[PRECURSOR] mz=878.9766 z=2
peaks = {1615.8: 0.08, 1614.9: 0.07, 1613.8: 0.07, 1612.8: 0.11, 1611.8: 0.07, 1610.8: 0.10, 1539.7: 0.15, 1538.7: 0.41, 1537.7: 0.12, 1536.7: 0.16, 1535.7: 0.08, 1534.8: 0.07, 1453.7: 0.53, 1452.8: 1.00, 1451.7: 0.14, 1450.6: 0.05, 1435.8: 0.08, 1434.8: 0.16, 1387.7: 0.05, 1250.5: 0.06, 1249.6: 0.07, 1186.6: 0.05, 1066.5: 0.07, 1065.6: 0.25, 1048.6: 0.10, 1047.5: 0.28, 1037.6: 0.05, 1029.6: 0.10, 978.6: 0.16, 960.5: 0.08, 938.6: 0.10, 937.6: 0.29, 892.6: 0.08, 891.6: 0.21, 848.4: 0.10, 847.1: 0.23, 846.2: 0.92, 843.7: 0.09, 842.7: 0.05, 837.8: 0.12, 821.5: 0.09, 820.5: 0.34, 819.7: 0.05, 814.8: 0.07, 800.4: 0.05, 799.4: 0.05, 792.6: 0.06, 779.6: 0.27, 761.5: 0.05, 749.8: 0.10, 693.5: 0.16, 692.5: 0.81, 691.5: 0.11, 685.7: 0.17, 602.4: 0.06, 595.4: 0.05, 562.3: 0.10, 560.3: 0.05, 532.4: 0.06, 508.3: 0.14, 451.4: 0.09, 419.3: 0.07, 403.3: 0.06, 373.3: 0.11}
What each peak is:
* 451.4 = y1 +K(+304.21)
* 508.3 = y2 +G
* 595.4 = y3 +S
* 692.5 = y4 +P
* 779.6 = y5 +S
* 937.6 = y7 +AS
* 685.7 = y8^2 +K(+304.21)
* 814.8 = y10^2 +EE
* 820.5 = b4
* 891.6 = b5 +A
* 978.6 = b6 +S
* 1065.6 = b7 +S
* 1249.6 = b9 +PS
* 761.5 = y5-H2O
* 960.5 = b6-H2O
* 1047.5 = b7-H2O
* 792.6 = a4
* 1037.6 = a7
* 693.5 = y4 13C
* 821.5 = b4 13C
* 892.6 = b5 13C
* 938.6 = y7 13C
* 1066.5 = b7 13C
* 1250.5 = b9 13C
Sequence: (+42.01)-SEEK(+304.21)ASSPSGK(+304.21) [secure]
Theoretical neutral mass: 1755.9464 Da | Bonds covered: 9 of 10

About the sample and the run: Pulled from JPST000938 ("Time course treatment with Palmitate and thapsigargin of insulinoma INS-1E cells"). Source species: Rattus rattus. Enzyme: trypsin. Mass spectrometer: LTQ Orbitrap Velos. Fragmentation method: CID. The fragment scans are low resolution (about ±0.5 m/z).